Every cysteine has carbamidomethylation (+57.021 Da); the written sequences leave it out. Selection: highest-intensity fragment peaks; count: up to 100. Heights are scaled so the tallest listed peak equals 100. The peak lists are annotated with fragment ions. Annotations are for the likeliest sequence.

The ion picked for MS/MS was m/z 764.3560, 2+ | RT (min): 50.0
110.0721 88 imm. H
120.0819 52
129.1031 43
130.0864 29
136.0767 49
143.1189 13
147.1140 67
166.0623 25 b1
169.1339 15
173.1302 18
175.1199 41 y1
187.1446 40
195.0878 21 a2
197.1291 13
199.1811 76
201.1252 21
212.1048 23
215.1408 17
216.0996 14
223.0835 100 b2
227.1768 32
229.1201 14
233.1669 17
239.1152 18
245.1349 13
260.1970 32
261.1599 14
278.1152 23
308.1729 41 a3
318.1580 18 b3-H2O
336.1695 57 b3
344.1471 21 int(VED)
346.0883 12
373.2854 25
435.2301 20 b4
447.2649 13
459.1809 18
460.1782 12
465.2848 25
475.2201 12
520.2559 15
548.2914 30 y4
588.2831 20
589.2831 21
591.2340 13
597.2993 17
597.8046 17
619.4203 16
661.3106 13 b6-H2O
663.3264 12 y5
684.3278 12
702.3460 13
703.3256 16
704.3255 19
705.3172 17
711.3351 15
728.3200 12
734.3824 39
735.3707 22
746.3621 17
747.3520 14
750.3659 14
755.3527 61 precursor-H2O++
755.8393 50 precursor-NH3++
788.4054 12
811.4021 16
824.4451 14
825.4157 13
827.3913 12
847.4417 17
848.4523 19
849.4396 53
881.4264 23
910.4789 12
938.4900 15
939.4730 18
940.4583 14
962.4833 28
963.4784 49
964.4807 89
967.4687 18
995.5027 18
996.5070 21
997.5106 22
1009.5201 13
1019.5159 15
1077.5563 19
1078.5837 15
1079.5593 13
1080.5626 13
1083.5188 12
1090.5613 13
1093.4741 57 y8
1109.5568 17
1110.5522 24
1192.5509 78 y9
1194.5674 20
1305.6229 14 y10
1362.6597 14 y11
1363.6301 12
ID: (fo)-HGIVEDWDLMER (high)
Modified residues: formylation on the N-terminus; Explained intensity: 30%; Backbone bonds with an ion: 7 of 11; Taxon: Homo sapiens; Observed mass: 1526.697 Da

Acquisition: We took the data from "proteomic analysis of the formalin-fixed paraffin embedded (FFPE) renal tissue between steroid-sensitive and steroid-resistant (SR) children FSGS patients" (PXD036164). Derived from Homo sapiens. Experimental condition: material: kidney biopsy, formalin-fixed paraffin-embedded; clinical group: focal segmental glomerulosclerosis (children). Proteins were subjected to digestion with trypsin. Spectra were acquired by HCD fragmentation; the instrument was Q Exactive HF.